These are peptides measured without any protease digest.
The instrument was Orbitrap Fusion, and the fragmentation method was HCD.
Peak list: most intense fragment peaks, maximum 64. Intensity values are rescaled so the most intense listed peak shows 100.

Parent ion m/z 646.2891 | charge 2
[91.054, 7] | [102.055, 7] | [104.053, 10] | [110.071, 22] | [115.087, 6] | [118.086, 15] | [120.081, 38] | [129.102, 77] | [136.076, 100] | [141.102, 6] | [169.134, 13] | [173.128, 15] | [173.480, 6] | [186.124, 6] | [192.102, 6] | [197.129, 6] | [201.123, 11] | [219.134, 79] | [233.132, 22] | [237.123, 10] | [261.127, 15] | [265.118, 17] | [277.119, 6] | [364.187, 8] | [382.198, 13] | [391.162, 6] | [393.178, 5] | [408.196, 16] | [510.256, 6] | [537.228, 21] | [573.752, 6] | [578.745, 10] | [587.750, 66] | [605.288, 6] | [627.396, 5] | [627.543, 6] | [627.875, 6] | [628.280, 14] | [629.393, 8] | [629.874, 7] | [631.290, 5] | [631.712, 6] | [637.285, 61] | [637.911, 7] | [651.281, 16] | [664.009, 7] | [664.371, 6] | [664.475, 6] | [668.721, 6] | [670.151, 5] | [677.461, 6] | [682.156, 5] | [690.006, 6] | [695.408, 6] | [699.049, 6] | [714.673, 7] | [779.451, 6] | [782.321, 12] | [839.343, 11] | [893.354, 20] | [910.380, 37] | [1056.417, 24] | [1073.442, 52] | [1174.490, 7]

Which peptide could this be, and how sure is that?
M[+15.9949]LFENMGAYTV (high)

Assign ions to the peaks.
118.086 is y1, 219.134 is y2, 382.198 is y3, 510.256 is y5, 261.127 is b2, 408.196 is b3, 651.281 is b5, 782.321 is b6, 839.343 is b7, 910.380 is b8, 1073.442 is b9, 1174.490 is b10, 201.123 is y2-18, 364.187 is y3-18, 197.129 is b2-64, 893.354 is b8-17, 1056.417 is b9-17, 233.132 is a2, 637.285 is prec-18^2, 237.123 is internal-YT-28, 265.118 is internal-YT, 277.119 is internal-FE, 391.162 is internal-FEN, 393.178 is internal-GAYT, 102.055 is immonium E, 104.053 is immonium M, 120.081 is immonium F, 136.076 is immonium Y

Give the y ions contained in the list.
y1, y2, y3 and y5.

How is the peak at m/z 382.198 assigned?
m/z 382.198 represents y3, namely the last 3 residues (YTV), charge 1+.